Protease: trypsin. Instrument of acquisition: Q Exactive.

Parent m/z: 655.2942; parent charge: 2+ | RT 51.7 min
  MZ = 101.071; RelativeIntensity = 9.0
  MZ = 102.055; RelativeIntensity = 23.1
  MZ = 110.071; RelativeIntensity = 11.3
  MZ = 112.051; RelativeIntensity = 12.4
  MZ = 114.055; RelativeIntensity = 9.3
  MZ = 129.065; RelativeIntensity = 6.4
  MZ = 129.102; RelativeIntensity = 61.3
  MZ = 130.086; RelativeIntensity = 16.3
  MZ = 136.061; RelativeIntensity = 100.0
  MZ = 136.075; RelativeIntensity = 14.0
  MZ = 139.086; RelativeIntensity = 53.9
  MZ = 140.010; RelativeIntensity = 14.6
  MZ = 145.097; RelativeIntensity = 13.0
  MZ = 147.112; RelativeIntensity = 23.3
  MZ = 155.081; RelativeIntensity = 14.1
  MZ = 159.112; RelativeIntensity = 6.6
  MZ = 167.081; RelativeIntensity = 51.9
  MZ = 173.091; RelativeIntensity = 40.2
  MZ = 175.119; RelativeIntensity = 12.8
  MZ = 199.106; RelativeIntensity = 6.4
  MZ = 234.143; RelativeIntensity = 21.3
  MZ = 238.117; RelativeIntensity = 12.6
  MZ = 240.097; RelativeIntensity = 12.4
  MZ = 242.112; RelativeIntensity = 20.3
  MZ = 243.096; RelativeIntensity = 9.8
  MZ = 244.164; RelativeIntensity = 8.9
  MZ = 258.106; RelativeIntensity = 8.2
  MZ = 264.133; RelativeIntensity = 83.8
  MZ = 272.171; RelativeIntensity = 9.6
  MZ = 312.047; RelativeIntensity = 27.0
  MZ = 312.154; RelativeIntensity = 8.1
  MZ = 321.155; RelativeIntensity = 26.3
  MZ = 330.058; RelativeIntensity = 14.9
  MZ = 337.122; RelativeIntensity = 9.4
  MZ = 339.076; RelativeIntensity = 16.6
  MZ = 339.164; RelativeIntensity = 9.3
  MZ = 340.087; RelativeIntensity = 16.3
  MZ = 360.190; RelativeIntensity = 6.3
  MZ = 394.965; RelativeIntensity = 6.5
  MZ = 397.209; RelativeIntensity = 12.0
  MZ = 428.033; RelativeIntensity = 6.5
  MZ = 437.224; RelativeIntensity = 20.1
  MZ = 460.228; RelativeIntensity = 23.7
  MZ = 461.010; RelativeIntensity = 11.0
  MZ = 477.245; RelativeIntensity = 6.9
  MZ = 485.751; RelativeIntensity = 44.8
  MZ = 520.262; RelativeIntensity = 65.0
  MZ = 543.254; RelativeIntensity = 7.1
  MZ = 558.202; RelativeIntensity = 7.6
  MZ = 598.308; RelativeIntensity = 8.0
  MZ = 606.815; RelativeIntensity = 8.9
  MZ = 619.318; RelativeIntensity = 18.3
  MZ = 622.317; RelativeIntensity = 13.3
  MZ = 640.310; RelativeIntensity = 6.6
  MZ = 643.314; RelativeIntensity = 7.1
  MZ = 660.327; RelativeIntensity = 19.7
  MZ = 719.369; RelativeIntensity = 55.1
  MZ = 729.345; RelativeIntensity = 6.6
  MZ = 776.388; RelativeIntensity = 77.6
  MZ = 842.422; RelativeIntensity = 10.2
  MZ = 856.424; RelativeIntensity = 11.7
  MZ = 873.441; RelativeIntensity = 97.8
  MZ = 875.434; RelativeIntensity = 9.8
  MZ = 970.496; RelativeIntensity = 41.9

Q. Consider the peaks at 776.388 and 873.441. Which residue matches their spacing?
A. The difference is 97.053, which corresponds to proline (P), residue mass 97.053.

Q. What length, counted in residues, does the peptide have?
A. It has 12 residues.

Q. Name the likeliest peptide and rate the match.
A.
1. TAS[Phospho]PPGPPQYSK | very high, 99%

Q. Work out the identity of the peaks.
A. 101.07 Imm-Q; 129.10 y(1)-H2O; 130.09 y(1)-NH3; 136.08 Imm-Y; 145.10 a(2); 147.11 y(1); 155.08 b(2)-H2O; 173.09 b(2); 234.14 y(2); 242.11 b(3)-H3PO4; 339.16 b(4)-H3PO4; 340.09 b(3); 360.19 y(6)^2; 397.21 y(3); 437.22 y(8)^2; 477.25 int. PGPPQ; 485.75 y(9)^2; 520.26 y(10)-H3PO4^2; 622.32 y(5); 640.31 int. PGPPQY; 719.37 y(6); 776.39 y(7); 856.42 y(8)-NH3; 873.44 y(8); 970.50 y(9)